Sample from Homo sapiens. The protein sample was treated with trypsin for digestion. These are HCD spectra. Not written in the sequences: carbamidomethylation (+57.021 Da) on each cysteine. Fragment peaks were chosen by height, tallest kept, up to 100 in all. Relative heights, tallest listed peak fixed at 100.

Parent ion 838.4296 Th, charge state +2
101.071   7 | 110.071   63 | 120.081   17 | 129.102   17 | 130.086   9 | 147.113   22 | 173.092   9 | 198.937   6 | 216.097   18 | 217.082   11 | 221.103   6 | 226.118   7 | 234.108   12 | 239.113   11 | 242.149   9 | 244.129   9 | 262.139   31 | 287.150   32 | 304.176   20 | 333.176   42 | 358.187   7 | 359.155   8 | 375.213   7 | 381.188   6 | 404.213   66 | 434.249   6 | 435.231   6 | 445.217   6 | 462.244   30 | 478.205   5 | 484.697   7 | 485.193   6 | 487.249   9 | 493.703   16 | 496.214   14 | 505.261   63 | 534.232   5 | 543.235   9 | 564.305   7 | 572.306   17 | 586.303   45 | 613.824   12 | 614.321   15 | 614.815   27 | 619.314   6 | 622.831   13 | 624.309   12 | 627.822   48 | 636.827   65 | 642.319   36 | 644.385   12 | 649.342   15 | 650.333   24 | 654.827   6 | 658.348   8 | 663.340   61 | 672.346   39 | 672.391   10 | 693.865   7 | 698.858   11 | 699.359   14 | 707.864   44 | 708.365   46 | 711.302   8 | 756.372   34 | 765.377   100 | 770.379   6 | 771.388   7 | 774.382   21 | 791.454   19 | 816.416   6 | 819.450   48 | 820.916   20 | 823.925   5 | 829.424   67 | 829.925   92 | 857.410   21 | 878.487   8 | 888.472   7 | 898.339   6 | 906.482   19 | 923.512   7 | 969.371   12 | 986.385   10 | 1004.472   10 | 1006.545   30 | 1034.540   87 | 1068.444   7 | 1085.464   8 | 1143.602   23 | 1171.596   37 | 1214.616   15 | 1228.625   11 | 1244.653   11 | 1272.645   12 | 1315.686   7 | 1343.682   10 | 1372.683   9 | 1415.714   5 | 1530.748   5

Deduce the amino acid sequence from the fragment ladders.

From precursor m/z 838.4296 and charge 2+, the neutral mass comes to 1674.845 Da.

y series | from C-terminus | start H2O + H+ (19.018):
y1 147.113: +128.095 = K
y2 262.139: +115.026 = D
y3 333.176: +71.037 = A
y4 404.213: +71.037 = A
y5 505.261: +101.048 = T
y6 642.319: +137.058 = H
y7 770.379: +128.060 = Q
y8 857.410: +87.031 = S
y9 1004.472: +147.062 = F
y11 1214.616: +210.144 = a gap that may be L/I + P (this step gives no order)
y13 1372.683: +158.067 = a gap that may be A + S, or G + T (this step gives no order)
MH+ exceeds the last y ion by 303.17, corresponding to a gap that may be F + R (this step gives no order)

b series, reading in from the N-terminus, initial value a proton (1.007):
b2 304.176: +303.169 = a gap that may be F + R (this step gives no order)
b3 375.213: +71.037 = A
b4 462.244: +87.031 = S
b(n) 819.450: +357.206 = a gap that this step does not resolve
b(n) 906.482: +87.032 = S
b(n) 1034.540: +128.058 = Q
b(n) 1171.596: +137.056 = H
b(n) 1272.645: +101.049 = T
b(n) 1343.682: +71.037 = A
Gap between the last b ion and the whole peptide (MH+, less water): 314.16 = a gap that may be K + W (this step gives no order)

Putting the steps together: [303.169]AS[210.144]FSQHTAADK. This is not a full sequence.

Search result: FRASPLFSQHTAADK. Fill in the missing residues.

303.169 = FR (calculated 303.170)
210.144 = PL (calculated 210.137)
Peptide mass: 1674.848 Da (calculated).

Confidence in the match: 0.99
Identified fragments:
101.071	imm. Q
110.071	imm. H
120.081	imm. F
129.102	y1-H2O
130.086	y1-NH3
147.113	y1
173.092	internal TA
216.097	internal SQ
221.103	internal HT-H2O
239.113	internal HT
244.129	y2-H2O
262.139	y2
287.150	b2-NH3
304.176	b2
333.176	y3
358.187	b3-NH3
359.155	internal TAAD
375.213	b3
381.188	internal HTAA
404.213	y4
434.249	a4
445.217	b4-NH3
462.244	b4
487.249	y5-H2O
505.261	y5
586.303	b10^2
624.309	y6-H2O
627.822	b11-H2O^2
636.827	b11^2
642.319	y6
663.340	b12-H2O^2
672.346	b12^2
698.858	b13-H2O^2
699.359	b13-H2O^2 13C
707.864	b13^2
708.365	b13^2 13C
756.372	b14-H2O^2
765.377	b14^2
770.379	y7
791.454	a7
819.450	b7
829.424	prec-H2O^2
829.925	prec-H2O^2 13C
857.410	y8
878.487	a8
888.472	b8-H2O
906.482	b8
1004.472	y9
1006.545	a9
1034.540	b9
1143.602	a10
1171.596	b10
1214.616	y11
1244.653	a11
1272.645	b11
1315.686	a12
1343.682	b12
1372.683	y13